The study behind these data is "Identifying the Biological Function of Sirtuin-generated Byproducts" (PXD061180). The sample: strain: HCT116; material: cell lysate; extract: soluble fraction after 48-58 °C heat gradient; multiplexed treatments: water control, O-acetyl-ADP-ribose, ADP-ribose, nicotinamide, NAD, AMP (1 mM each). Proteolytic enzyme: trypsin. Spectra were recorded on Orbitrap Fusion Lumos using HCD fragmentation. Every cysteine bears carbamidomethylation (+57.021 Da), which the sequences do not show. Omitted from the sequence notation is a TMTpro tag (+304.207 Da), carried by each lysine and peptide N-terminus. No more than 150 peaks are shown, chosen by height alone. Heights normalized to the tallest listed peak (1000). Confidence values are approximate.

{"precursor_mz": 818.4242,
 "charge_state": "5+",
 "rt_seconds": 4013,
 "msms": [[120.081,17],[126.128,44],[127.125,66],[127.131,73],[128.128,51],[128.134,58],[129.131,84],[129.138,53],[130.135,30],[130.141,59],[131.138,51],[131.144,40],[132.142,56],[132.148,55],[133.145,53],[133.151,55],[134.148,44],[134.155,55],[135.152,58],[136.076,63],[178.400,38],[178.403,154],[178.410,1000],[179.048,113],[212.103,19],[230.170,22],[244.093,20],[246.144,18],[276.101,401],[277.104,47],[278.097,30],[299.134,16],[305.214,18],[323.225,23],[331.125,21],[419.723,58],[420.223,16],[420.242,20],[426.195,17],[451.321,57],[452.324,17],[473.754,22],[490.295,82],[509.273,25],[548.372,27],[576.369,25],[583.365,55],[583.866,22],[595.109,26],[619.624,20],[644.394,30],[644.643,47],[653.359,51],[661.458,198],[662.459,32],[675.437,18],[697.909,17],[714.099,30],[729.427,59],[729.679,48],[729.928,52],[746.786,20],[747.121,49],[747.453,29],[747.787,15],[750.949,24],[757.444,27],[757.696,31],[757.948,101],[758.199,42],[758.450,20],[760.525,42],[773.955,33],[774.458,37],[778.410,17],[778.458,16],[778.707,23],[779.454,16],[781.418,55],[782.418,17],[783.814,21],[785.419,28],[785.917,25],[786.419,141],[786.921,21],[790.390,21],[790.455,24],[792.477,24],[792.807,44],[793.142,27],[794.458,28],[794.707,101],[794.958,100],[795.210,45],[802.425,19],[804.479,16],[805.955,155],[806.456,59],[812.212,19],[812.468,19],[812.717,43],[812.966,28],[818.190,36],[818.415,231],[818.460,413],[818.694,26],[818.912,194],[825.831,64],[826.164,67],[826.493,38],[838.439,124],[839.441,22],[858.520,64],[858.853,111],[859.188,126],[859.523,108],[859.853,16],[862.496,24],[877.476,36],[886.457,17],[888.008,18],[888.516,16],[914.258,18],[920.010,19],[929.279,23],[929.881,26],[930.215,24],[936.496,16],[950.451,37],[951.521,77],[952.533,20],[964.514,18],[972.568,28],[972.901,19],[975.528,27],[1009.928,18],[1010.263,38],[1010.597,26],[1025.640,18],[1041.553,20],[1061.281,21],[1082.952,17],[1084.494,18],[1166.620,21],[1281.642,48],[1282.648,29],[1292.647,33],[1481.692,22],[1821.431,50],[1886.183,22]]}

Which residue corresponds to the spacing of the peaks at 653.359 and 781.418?
The difference is 128.059, which corresponds to glutamine (Q), residue mass 128.059.

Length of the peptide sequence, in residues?
Number of residues: 31.

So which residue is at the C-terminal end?
K = lysine.

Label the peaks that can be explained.
y1 +K 451.321 | y3 +PI 661.458 | y4 +V 760.525 | y6 +HQ 1025.640 | y11^2 805.955 | y12^2 +L 862.496 | y13^2 +D 920.010 | y15^2 +DQ 1041.553 | y22^3 936.496 | b2 +GQ 490.295 | b3 +Y 653.359 | b4 +Q 781.418 | b5 +G 838.439 | b6 +L 951.521 | b8 +SQ 1166.620 | b9 +D 1281.642 | y11-CH4SO^2 773.955 | y13-CH4SO^2 888.008 | y14-NH3^2 975.528 | internal PNS 299.134 | internal SQD 331.125 | Y immonium 136.076 | whole tag 305.214 | reporter ion 126.128 | reporter ion 127.125 | reporter ion 127.131 | reporter ion 128.128 | reporter ion 128.134 | reporter ion 129.131 | reporter ion 129.138 | reporter ion 130.135 | reporter ion 130.141 | reporter ion 131.138 | reporter ion 131.144 | reporter ion 132.142 | reporter ion 132.148 | reporter ion 133.145 | reporter ion 133.151 | reporter ion 134.148 | reporter ion 134.155 | reporter ion 135.152 | y1+i 452.324 | y3+i 662.459 | y11-CH4SO^2+i 774.458 | b4+i 782.418 | y11^2+i 806.456 | b5+i 839.441 | y13-CH4SO^2+i 888.516 | b6+i 952.533 | b9+i 1282.648

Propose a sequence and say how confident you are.
GQYQGLSQDPNSLSNLDQDLPNNM(ox)IHQVPIK
Conf.: 99%

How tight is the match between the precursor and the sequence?
The calculated m/z equals 818.4259; accordingly, the error equals -2.0 ppm.

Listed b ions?
b2, b3, b4, b5, b6, b8 and b9.